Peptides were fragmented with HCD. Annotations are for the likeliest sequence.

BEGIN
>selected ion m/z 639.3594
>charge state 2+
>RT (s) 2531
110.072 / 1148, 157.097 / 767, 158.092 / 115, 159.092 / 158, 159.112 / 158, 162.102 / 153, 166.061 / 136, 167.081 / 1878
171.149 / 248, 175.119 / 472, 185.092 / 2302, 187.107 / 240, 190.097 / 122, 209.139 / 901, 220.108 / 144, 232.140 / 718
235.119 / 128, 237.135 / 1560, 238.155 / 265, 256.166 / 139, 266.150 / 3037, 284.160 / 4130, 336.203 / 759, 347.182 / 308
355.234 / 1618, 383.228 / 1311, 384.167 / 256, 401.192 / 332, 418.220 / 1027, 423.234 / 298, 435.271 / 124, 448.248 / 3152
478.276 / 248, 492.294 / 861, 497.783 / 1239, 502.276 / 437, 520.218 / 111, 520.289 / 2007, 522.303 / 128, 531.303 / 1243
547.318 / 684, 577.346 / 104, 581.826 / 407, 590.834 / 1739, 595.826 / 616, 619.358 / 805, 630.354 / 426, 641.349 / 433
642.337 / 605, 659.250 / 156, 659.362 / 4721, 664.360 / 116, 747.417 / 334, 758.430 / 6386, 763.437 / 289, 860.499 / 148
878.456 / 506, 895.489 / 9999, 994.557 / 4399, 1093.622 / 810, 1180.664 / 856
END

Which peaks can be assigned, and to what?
{"175.119": "y1 +R", "232.140": "y2 +G", "418.220": "y3 +W", "531.303": "y4 +L", "659.362": "y5 +Q", "758.430": "y6 +V", "895.489": "y7 +H", "448.248": "y7++", "994.557": "y8 +V", "497.783": "y8++", "1093.622": "y9 +V", "547.318": "y9++", "1180.664": "y10 +S", "590.834": "y10++", "185.092": "b2 +PS", "284.160": "b3 +V", "383.228": "b4 +V", "520.289": "b5 +H", "619.358": "b6 +V", "747.417": "b7 +Q", "860.499": "b8 +L", "158.092": "y1-NH3", "401.192": "y3-NH3", "642.337": "y5-NH3", "878.456": "y7-NH3", "581.826": "y10-H2O++", "167.081": "b2-H2O", "266.150": "b3-H2O", "502.276": "b5-H2O", "157.097": "a2", "256.166": "a3", "355.234": "a4", "492.294": "a5", "630.354": "parent-H2O++", "159.112": "internal-SV-CO", "187.107": "internal-SV", "209.139": "internal-VH-CO", "237.135": "internal-VH", "336.203": "internal-VVH", "423.234": "internal-SVVH", "435.271": "internal-VVHV", "478.276": "internal-HVQL", "110.072": "imm H", "159.092": "imm W"}

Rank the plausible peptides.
{"PSVVHVQLWGR": 0.99}